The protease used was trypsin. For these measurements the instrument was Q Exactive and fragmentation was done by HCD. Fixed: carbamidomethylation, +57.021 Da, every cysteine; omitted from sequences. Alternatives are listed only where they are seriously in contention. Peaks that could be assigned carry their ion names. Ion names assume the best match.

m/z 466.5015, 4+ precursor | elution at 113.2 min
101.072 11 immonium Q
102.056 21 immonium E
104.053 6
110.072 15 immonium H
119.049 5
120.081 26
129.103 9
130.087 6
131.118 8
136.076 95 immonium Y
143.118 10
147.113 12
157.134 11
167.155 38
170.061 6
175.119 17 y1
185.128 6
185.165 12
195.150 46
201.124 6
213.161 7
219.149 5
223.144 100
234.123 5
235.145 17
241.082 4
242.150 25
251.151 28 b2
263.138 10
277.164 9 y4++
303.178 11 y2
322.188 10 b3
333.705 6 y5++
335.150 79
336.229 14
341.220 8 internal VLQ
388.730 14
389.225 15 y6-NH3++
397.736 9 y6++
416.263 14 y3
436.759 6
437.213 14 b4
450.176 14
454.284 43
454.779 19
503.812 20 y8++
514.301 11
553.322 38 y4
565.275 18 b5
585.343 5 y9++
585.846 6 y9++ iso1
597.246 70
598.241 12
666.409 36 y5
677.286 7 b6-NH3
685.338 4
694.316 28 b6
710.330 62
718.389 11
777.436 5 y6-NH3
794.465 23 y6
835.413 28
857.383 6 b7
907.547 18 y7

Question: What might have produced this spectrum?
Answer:
  LHADQEYVLQIHLQR	high, 99%

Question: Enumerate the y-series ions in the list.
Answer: y1, y2, y3, y4, y5, y6, y7, y8 and y9.